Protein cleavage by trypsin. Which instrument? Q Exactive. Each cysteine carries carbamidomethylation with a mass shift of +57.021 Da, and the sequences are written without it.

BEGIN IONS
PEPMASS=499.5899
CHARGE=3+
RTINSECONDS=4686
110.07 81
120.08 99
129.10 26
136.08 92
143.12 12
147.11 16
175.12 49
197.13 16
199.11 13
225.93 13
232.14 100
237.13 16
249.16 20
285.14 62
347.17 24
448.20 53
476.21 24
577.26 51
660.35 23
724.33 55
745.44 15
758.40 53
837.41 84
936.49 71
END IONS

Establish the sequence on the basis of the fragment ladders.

A neutral mass of 1495.748 Da follows from the precursor at m/z 499.5899 with charge 3+.

Reading from the C-terminal end, the y series starts at water plus a proton (19.018):
y1 175.12: +156.10 = R
y2 232.14: +57.02 = G
y3 347.17: +115.03 = D
y4 476.21: +129.04 = E
y5 577.26: +101.05 = T
y6 724.33: +147.07 = F
y7 837.41: +113.08 = L/I
y8 936.49: +99.08 = V
From the end of the y ladder to the whole peptide (MH+): 560.27 = an unread stretch

Together the steps give [560.27]VLFTEDGR, with each open stretch written as its mass. Read L as L or I.

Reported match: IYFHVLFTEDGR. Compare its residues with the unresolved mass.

560.27 = IYFH (calculated 560.275)
Its calculated mass is 1495.746 Da, and the precursor gives 1495.748.

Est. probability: 99%
Fragment annotation:
110.07 → imm H
120.08 → imm F
136.08 → imm Y
175.12 → y1
232.14 → y2
237.13 → int HV
249.16 → a2
285.14 → int FH
347.17 → y3
448.20 → int YFH
476.21 → y4
577.26 → y5
660.35 → b5
724.33 → y6
837.41 → y7
936.49 → y8